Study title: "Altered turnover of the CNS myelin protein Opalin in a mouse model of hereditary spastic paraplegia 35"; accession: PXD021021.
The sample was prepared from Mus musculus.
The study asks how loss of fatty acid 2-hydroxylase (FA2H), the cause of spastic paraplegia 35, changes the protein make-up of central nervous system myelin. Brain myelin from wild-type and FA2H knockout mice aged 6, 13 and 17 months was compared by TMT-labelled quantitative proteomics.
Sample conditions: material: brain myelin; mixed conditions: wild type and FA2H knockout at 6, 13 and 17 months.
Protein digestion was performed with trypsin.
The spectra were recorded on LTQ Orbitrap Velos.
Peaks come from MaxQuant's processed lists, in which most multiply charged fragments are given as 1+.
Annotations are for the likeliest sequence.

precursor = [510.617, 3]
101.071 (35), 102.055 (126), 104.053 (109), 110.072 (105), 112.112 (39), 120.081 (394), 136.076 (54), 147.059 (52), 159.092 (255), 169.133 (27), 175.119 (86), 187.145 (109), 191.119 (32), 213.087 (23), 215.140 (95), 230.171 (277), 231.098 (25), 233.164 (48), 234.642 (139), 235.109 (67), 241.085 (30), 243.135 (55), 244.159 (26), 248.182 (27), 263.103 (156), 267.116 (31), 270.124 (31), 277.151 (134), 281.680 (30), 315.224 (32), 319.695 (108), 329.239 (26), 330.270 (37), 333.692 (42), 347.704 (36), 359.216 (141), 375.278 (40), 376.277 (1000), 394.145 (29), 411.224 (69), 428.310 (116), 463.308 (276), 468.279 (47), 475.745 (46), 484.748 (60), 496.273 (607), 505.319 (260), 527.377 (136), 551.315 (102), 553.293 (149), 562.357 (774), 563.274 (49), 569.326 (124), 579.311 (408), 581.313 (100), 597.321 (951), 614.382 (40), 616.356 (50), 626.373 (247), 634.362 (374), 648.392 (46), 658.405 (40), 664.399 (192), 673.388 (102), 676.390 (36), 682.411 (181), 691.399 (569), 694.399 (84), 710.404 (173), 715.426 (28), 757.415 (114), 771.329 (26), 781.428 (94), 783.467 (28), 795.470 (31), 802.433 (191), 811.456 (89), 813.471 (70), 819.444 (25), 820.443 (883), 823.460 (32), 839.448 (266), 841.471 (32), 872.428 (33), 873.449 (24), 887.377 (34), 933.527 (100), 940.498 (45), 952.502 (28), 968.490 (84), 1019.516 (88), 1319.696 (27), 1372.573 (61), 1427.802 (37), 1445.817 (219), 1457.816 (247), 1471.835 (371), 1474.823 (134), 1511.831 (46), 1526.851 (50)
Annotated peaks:
imm. E: 102.055
imm. H: 110.072
imm. W: 159.092
int(TI-CO): 187.145
int(TI): 215.140
tag ion: 230.171
int(IE): 243.135
y2++: 281.680
b1: 359.216
y1: 376.277
b5-H2O++: 411.224
a2: 468.279
b6-H2O++: 475.745
b6++: 484.748
b2: 496.273
y2: 562.357
a3: 569.326
b3-H2O: 579.311
b3: 597.321
y3-H2O: 673.388
a4: 682.411
y3: 691.399
b4: 710.404
y4-H2O: 802.433
a5: 811.456
y4: 820.443
b5: 839.448
y5: 933.527
a6: 940.498
b6: 968.490
Match: [TMT6plex]-EHTIEEWK[TMT6plex], probability 99%
Formula: C64[13C]8H110N14[15N]2O20
Backbone bonds with an ion: 7 of 7
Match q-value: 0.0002
Measured neutral mass: 1528.829 Da